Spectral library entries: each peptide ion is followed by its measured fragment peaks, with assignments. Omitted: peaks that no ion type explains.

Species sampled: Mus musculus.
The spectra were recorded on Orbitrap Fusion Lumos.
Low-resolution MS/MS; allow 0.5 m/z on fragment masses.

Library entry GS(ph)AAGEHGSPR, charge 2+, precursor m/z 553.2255
[175.12, 88] y1
[349.07, 55] b4-18
[455.16, 100] b6-98
Confidence: fairly confident
Not ruled out: GSAAGEHGS(ph)PR, doubtful